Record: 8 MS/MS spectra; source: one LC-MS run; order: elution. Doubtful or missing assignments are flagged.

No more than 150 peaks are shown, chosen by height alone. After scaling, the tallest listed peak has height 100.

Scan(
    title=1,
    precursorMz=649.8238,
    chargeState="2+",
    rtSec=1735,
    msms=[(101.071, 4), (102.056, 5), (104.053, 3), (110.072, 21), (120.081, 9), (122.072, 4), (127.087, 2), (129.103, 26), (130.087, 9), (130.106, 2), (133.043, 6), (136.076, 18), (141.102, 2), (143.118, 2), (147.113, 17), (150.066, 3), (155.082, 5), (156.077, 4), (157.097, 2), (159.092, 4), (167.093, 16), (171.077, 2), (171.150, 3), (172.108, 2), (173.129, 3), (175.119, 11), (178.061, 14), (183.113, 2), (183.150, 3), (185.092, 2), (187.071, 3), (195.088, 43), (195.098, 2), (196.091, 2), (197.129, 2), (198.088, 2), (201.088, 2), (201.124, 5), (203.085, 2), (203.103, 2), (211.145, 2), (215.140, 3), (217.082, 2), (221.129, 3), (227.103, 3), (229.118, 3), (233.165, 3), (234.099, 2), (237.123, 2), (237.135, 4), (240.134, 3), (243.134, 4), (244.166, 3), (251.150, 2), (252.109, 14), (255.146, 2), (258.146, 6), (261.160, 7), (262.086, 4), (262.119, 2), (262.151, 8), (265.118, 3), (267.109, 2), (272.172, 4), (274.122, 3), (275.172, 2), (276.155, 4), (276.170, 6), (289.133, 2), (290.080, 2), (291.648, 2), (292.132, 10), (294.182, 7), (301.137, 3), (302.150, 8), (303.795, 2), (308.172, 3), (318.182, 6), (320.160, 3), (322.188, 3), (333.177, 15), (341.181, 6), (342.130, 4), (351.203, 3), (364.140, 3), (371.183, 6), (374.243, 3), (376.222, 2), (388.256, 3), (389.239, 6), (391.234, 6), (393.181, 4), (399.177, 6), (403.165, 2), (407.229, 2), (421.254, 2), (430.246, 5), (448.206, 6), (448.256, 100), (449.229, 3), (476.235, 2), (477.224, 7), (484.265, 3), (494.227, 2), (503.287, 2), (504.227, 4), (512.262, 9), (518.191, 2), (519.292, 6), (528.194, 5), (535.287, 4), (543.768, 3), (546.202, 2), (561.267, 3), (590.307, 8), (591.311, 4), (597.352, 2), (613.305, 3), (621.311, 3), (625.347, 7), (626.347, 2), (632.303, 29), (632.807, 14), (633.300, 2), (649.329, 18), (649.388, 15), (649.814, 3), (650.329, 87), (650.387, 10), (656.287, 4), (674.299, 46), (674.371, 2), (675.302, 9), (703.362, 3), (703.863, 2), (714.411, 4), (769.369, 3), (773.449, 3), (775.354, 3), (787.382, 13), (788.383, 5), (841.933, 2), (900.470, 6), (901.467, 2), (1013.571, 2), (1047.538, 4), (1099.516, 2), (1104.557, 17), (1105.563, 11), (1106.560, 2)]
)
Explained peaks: none
First choice: not identified

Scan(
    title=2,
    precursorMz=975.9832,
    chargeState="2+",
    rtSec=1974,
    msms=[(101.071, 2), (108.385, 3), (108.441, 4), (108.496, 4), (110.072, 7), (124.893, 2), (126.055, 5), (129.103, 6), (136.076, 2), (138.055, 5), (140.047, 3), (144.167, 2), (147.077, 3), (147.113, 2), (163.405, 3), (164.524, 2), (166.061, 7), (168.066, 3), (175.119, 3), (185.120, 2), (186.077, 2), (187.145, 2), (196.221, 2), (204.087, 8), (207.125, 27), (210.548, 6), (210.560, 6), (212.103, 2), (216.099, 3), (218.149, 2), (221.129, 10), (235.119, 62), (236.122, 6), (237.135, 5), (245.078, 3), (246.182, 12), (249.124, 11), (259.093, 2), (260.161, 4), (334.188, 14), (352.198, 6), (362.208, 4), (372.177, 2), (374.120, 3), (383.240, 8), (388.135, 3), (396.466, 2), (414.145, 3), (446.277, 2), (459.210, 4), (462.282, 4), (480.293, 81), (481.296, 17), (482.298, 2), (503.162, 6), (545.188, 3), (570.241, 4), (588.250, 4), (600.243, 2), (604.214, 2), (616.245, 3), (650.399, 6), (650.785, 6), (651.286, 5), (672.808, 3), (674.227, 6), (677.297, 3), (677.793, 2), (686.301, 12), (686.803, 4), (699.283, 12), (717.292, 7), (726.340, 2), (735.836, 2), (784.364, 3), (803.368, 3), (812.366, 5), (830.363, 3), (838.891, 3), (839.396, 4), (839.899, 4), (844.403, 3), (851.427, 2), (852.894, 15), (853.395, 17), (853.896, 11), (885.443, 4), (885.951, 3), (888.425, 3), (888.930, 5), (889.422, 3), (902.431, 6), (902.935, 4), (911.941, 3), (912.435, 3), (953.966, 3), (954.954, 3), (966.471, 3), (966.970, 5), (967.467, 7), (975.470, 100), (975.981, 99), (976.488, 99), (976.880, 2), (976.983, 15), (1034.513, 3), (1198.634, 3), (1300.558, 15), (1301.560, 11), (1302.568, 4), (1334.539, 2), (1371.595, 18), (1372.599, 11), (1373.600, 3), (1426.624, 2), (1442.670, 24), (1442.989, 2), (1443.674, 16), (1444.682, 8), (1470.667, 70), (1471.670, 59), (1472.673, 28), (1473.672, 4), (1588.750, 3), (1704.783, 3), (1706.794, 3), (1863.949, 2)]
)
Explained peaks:
  147.113 y1
  246.182 y2
  383.240 y3
  480.293 y4
  650.399 y6
  1198.634 y10
  1588.750 y13
  851.427 y14²⁺
  249.124 b2
  362.208 b3
  1300.558 b10
  650.785 b10²⁺
  1371.595 b11
  686.301 b11²⁺
  1470.667 b12
  735.836 b12²⁺
  784.364 b13²⁺
  1704.783 b14
  852.894 b14²⁺
  902.431 b15²⁺
  129.103 y1-H2O
  462.282 y4-H2O
  677.297 b11-H2O²⁺
  221.129 a2
  1442.670 a12
  966.471 prec-H2O²⁺
  966.970 prec-NH3²⁺
  207.125 internal PH-CO
  235.119 internal PH
  237.135 internal HV
  334.188 internal VPH
  110.072 immonium H
  136.076 immonium Y
  236.122 internal PH iso1
  481.296 y4 iso1
  482.298 y4 iso2
  651.286 b10²⁺ iso1
  677.793 b11-H2O²⁺ iso1
  686.803 b11²⁺ iso1
  853.395 b14²⁺ iso1
  853.896 b14²⁺ iso2
  902.935 b15²⁺ iso1
  967.467 prec-NH3²⁺ iso1
  1301.560 b10 iso1
  1302.568 b10 iso2
  1372.599 b11 iso1
  1373.600 b11 iso2
  1443.674 a12 iso1
  1444.682 a12 iso2
  1471.670 b12 iso1
  1472.673 b12 iso2
  1473.672 b12 iso3
First choice: TFIC[Carbamidomethyl]TENRYDAVPHVK picked at isotope +1 [0.99]
Calculated monoisotopic mass: 1948.9465 Da
Bonds covered: 9 of 15

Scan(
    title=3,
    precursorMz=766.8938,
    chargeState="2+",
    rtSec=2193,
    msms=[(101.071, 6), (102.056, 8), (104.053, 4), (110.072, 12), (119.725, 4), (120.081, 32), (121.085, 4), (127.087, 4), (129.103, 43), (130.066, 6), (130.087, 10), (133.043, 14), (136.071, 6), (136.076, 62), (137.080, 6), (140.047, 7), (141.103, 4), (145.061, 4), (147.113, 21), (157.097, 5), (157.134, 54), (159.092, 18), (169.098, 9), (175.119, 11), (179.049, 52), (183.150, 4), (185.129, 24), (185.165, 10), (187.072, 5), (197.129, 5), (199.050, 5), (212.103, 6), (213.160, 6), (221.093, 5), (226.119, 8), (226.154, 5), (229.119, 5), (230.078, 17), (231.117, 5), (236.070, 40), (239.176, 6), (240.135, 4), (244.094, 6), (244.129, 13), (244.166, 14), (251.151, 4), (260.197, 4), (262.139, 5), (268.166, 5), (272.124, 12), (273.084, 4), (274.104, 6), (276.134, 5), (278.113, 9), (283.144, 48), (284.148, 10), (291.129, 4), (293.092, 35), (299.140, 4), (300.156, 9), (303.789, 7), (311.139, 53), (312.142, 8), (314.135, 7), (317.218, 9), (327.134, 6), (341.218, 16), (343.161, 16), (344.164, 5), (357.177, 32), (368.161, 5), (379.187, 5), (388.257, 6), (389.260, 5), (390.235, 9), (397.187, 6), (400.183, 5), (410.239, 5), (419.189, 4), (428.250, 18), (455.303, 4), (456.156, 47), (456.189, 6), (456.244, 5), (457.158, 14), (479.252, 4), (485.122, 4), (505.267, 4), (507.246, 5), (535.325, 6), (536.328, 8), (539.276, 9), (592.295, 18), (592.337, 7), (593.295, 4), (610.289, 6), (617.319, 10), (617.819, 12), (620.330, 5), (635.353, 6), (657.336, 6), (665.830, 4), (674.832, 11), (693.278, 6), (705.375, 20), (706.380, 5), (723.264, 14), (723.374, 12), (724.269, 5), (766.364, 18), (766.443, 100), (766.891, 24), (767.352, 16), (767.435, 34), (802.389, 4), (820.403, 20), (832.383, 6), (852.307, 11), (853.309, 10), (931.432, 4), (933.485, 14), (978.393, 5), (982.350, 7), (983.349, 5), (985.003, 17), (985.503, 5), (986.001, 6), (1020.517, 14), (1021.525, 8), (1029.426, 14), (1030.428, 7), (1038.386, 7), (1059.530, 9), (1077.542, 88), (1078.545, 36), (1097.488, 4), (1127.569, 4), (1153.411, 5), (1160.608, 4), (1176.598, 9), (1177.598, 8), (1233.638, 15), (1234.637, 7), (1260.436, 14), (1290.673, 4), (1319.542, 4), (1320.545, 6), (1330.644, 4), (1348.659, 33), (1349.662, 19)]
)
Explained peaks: none
First choice: none found

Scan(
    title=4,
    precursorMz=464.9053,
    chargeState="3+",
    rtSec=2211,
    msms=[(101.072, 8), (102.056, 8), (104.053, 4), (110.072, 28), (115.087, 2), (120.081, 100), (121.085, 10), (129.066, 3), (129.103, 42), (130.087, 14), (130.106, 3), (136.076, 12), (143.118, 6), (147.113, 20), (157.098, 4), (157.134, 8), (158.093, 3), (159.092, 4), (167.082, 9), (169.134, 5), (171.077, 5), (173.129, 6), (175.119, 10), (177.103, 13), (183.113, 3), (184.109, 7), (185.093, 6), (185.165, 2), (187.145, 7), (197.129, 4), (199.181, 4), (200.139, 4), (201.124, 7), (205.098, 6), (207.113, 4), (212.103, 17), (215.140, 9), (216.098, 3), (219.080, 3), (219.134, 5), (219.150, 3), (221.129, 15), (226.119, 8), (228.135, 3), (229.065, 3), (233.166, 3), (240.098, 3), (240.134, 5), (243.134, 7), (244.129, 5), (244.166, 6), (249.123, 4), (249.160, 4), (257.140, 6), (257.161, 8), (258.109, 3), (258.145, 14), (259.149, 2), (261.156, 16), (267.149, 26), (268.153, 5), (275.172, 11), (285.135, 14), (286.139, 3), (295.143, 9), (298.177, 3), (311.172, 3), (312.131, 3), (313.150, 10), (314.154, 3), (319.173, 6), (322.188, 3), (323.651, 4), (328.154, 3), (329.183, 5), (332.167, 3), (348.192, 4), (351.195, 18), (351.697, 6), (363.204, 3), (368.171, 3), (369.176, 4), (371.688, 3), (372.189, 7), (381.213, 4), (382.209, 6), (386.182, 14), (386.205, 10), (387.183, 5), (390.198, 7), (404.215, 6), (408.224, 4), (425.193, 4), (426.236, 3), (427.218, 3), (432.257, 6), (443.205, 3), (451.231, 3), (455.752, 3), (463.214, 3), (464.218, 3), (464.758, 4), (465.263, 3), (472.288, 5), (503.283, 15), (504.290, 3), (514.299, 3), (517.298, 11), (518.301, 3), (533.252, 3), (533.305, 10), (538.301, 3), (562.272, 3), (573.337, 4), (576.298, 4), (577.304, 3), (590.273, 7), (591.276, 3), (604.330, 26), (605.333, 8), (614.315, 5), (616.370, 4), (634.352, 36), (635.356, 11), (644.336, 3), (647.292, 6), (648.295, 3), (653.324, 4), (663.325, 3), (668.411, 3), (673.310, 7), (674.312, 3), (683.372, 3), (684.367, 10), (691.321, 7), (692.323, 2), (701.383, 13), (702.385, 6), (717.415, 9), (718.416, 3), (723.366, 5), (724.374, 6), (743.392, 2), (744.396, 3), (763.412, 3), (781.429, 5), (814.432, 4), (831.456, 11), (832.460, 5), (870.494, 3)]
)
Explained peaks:
  147.113 y1
  275.172 y2
  404.215 y3
  517.298 y4
  604.330 y5
  701.383 y6
  351.195 y6²⁺
  249.123 b2
  386.182 b3
  533.252 b4
  590.273 b5
  691.321 b6
  129.103 y1-H2O
  130.087 y1-NH3
  257.161 y2-H2O
  258.145 y2-NH3
  386.205 y3-H2O
  683.372 y6-H2O
  368.171 b3-H2O
  673.310 b6-H2O
  221.129 a2
  663.325 a6
  286.139 internal TPS
  298.177 internal PSL
  427.218 internal PSLE
  443.205 internal HFGT
  101.072 immonium Q
  102.056 immonium E
  110.072 immonium H
  120.081 immonium F
  121.085 immonium F iso1
  130.106 y1-H2O iso1
  259.149 y2-NH3 iso1
  351.697 y6²⁺ iso1
  387.183 b3 iso1
  518.301 y4 iso1
  591.276 b5 iso1
  605.333 y5 iso1
  674.312 b6-H2O iso1
  692.323 b6 iso1
  702.385 y6 iso1
First choice: TFHFGTPSLEQK picked at isotope +1 [0.99]
Calculated monoisotopic mass: 1390.6881 Da
Bonds covered: 10 of 11

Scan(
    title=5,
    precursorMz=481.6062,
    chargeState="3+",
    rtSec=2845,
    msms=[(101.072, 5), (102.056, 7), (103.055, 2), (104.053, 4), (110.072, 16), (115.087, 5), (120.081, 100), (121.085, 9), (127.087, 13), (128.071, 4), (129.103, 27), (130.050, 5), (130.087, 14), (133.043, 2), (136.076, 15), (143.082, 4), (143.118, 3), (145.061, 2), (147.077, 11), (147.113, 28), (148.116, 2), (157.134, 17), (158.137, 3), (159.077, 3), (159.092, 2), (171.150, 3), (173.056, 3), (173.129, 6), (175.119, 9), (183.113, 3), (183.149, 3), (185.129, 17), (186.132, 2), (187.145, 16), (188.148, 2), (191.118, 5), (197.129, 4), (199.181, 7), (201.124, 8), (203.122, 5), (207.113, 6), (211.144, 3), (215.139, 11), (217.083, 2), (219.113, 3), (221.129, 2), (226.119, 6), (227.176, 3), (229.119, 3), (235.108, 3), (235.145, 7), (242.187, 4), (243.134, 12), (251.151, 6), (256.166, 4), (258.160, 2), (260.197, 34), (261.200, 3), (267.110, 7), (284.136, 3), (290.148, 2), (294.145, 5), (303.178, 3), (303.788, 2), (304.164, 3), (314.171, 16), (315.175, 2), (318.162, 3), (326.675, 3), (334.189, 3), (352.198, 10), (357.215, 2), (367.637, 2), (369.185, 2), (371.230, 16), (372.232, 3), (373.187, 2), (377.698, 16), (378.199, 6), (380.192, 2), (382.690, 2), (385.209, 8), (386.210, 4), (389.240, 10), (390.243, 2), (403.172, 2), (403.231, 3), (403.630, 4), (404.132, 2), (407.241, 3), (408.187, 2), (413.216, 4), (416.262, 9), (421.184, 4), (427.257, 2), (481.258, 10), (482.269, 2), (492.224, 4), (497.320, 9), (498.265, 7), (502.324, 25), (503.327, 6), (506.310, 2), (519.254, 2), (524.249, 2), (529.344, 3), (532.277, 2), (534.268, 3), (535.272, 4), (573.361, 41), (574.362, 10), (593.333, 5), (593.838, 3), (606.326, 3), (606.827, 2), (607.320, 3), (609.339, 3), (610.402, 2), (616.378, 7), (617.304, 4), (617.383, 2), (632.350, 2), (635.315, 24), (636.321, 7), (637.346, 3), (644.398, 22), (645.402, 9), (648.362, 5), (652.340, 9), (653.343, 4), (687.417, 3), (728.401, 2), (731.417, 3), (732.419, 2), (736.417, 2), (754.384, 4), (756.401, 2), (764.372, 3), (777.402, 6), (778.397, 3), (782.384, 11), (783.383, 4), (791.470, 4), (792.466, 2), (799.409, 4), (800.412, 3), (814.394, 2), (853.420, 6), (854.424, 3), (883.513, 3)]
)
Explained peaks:
  147.113 y1
  260.197 y2
  389.240 y3
  502.324 y4
  573.361 y5
  644.398 y6
  791.470 y7
  215.139 b2
  352.198 b3
  652.340 b5
  326.675 b5²⁺
  799.409 b6
  129.103 y1-H2O
  130.087 y1-NH3
  242.187 y2-H2O
  371.230 y3-H2O
  606.326 y10-NH3²⁺
  197.129 b2-H2O
  334.189 b3-H2O
  635.315 b5-NH3
  318.162 b5-NH3²⁺
  782.384 b6-NH3
  853.420 b7-NH3
  187.145 a2
  115.087 internal AA-CO
  143.082 internal AA
  157.134 internal AL-CO
  185.129 internal AL
  191.118 internal FA-CO
  219.113 internal FA
  243.134 internal LE
  251.151 internal LH
  256.166 internal AAL
  267.110 internal HE
  290.148 internal FAA
  314.171 internal ALE
  380.192 internal LHE
  385.209 internal AALE
  427.257 internal ALEI
  519.254 internal EK[Carbamyl]FA
  102.056 immonium E
  110.072 immonium H
  120.081 immonium F
  121.085 immonium F iso1
  148.116 y1 iso1
  158.137 internal AL-CO iso1
  186.132 internal AL iso1
  188.148 a2 iso1
  261.200 y2 iso1
  315.175 internal ALE iso1
  372.232 y3-H2O iso1
  386.210 internal AALE iso1
  390.243 y3 iso1
  503.327 y4 iso1
  574.362 y5 iso1
  606.827 y10-NH3²⁺ iso1
  636.321 b5-NH3 iso1
  645.402 y6 iso1
  653.343 b5 iso1
  783.383 b6-NH3 iso1
  792.466 y7 iso1
  800.412 b6 iso1
  854.424 b7-NH3 iso1
First choice: TLHEK[Carbamyl]FAALEIK [0.35] / [Carbamyl]-TLHEKFAALEIK [0.20]
The site of the modification is ambiguous.

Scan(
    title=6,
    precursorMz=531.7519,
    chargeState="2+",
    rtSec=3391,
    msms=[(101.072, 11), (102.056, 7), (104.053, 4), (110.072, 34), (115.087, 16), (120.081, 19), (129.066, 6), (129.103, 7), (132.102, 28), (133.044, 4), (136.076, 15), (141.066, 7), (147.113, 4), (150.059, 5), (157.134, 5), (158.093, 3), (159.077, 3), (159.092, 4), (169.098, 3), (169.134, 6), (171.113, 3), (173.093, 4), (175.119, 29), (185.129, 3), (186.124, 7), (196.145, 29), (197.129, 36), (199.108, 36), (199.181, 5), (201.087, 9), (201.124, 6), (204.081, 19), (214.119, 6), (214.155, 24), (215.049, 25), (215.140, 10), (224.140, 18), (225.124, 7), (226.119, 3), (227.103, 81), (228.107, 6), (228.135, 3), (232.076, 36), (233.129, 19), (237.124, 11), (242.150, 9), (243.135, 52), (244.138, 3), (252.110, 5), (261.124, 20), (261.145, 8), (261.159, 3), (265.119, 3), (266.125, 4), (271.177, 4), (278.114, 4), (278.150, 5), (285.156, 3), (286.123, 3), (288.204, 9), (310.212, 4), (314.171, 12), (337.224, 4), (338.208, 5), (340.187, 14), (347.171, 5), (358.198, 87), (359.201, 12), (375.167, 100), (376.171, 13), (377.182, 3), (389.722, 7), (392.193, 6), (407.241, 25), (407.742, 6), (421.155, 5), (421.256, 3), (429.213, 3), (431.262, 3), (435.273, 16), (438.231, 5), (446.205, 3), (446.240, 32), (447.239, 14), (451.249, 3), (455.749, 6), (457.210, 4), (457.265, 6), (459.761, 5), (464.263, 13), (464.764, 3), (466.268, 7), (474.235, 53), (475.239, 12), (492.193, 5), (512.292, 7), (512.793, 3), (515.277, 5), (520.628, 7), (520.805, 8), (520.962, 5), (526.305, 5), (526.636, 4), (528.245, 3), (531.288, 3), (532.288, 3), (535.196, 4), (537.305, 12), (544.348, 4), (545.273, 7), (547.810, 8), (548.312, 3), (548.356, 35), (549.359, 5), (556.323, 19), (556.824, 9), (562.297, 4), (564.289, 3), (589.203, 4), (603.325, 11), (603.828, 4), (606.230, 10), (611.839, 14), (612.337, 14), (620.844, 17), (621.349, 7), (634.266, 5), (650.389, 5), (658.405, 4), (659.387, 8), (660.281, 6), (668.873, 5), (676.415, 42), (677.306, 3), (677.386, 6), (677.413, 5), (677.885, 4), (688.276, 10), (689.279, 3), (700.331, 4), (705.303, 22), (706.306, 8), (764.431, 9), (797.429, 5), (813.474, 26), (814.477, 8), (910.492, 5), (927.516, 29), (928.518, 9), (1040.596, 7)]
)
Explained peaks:
  132.102 y1
  261.145 y2
  358.198 y3
  457.265 y4
  232.076 b2
  492.193 b4
  606.230 b5
  705.303 b6
  243.135 y2-H2O
  340.187 y3-H2O
  589.203 b5-NH3
  688.276 b6-NH3
  204.081 a2
  677.306 a6
  375.167 internal PYN
  377.182 internal YNV
  421.155 internal C[Carbamidomethyl]PY
  474.235 internal PYNV
  535.196 internal C[Carbamidomethyl]PYN
  700.331 internal PYNVPE
  102.056 immonium E
  133.044 immonium C(cam)
  136.076 immonium Y
  244.138 y2-H2O iso1
  359.201 y3 iso1
  376.171 internal PYN iso1
  475.239 internal PYNV iso1
  689.279 b6-NH3 iso1
  706.306 b6 iso1
First choice: AC[Carbamidomethyl]PYNVPEL [0.99]
Calculated monoisotopic mass: 1061.4852 Da
Bonds covered: 6 of 8
Termini: one end was not made by the enzyme

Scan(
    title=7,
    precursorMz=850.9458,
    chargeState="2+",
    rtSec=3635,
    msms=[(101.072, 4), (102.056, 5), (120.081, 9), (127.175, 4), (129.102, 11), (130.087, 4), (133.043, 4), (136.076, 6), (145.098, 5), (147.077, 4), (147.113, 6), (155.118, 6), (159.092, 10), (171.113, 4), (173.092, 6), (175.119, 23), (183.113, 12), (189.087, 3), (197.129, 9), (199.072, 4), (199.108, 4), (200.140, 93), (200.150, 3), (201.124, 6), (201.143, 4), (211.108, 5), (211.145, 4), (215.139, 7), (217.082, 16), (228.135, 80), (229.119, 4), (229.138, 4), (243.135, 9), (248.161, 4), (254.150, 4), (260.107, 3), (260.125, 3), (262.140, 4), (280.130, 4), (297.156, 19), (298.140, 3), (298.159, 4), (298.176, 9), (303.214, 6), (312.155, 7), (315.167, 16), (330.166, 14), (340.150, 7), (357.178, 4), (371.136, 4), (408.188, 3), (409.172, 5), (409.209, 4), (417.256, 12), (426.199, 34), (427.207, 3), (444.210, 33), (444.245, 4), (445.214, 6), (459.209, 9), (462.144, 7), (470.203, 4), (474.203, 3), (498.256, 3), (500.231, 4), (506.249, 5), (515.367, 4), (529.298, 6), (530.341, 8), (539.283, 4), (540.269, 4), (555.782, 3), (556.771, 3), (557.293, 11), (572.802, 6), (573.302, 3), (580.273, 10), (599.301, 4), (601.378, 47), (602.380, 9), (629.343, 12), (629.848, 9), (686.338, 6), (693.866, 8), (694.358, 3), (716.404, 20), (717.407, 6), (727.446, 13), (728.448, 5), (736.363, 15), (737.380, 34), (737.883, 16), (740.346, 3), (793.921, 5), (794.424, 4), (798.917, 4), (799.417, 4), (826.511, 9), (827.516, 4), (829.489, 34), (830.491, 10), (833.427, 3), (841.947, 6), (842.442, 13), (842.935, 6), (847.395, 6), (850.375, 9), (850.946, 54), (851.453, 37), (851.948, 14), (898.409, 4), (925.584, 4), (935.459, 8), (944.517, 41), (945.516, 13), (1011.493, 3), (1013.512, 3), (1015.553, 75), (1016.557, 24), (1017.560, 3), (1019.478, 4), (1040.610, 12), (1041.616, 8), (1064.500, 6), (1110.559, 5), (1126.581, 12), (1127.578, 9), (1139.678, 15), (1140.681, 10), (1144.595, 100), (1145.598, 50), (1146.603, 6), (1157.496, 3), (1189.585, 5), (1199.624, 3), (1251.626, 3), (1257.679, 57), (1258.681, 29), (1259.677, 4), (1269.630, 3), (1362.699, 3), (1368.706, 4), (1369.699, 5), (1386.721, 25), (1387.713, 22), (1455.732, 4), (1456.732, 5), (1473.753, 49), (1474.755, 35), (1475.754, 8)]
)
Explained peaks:
  175.119 y1
  303.214 y2
  515.367 y4
  727.446 y6
  826.511 y7
  925.584 y8
  1040.610 y9
  1139.678 y10
  462.144 b3
  133.043 immonium C(cam)
  159.092 immonium W
  728.448 y6 iso1
  827.516 y7 iso1
  1041.616 y9 iso1
  1140.681 y10 iso1
First choice: WDC[Carbamidomethyl]VVDVVPDVIKR picked at isotope +1 [0.90]
Calculated monoisotopic mass: 1698.8763 Da
Bonds covered: 9 of 13

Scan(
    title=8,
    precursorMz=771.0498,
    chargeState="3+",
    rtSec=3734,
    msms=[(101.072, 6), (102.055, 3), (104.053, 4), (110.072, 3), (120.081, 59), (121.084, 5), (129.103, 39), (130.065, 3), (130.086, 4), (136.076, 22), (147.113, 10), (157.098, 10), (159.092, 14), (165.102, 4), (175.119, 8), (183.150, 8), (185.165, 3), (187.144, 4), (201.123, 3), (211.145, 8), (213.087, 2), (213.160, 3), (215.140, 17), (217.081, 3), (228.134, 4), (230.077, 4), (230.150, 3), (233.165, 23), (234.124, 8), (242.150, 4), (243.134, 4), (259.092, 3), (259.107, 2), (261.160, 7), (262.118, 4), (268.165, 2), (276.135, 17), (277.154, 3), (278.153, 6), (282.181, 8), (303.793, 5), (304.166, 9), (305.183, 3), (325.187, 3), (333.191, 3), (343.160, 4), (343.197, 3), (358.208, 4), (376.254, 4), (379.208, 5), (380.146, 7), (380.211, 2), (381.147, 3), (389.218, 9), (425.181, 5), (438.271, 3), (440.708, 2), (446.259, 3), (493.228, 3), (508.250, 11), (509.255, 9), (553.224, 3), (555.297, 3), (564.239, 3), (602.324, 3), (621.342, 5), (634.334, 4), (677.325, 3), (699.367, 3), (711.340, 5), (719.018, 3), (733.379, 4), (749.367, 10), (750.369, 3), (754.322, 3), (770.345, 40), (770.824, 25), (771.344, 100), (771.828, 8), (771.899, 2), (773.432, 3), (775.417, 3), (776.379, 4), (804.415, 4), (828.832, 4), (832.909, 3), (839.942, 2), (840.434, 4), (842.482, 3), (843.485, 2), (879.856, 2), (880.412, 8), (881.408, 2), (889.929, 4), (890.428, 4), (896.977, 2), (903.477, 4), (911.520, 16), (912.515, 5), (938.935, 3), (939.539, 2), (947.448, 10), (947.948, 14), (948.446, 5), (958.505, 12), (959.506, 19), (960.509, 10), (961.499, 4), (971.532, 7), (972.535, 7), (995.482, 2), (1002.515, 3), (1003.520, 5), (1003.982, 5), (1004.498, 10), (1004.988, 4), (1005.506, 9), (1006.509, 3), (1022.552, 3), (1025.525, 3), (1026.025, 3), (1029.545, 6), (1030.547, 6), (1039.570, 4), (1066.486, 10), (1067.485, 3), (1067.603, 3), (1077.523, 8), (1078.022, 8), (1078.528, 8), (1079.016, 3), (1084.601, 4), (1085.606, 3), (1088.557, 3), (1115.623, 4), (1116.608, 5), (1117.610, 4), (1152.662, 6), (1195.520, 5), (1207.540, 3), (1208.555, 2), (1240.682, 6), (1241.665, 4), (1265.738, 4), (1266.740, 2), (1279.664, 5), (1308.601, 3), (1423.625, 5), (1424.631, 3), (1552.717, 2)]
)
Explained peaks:
  147.113 y1
  376.254 y3
  634.334 y5
  749.367 y6
  880.412 y7
  440.708 y7²⁺
  1066.486 y8
  1195.520 y9
  1308.601 y10
  1423.625 y11
  776.379 y12²⁺
  832.909 y13²⁺
  889.929 y14²⁺
  947.448 y15²⁺
  1003.982 y16²⁺
  1077.523 y17²⁺
  157.098 b2
  304.166 b3
  1002.515 b9
  1115.623 b10
  130.086 y1-NH3
  938.935 y15-NH3²⁺
  995.482 y16-NH3²⁺
  129.103 a2
  343.160 internal IDN
  102.055 immonium E
  104.053 immonium M
  120.081 immonium F
  159.092 immonium W
  121.084 immonium F iso1
  750.369 y6 iso1
  881.408 y7 iso1
  890.428 y14²⁺ iso1
  947.948 y15²⁺ iso1
  948.446 y15²⁺ iso2
  1003.520 b9 iso1
  1067.485 y8 iso1
  1078.022 y17²⁺ iso1
  1078.528 y17²⁺ iso2
  1424.631 y11 iso1
First choice: GVFIDNLKDIEWMDEETKK picked at isotope +1 [0.99]
Calculated monoisotopic mass: 2309.1249 Da
Bonds covered: 15 of 18

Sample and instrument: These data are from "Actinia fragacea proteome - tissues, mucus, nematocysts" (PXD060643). In terms of species, the sample is from Actinia fragacea. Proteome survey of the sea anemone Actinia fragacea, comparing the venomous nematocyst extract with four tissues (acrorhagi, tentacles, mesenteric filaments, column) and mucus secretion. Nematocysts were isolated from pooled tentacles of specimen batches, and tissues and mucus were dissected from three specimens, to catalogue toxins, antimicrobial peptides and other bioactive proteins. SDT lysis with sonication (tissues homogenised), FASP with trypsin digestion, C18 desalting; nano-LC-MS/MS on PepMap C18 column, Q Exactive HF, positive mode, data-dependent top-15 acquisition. Conditions of this sample: extract: SDT buffer protein extract, trypsin digest. Peptides were generated by digestion with trypsin. Spectra from Q Exactive HF, fragmentation method HCD.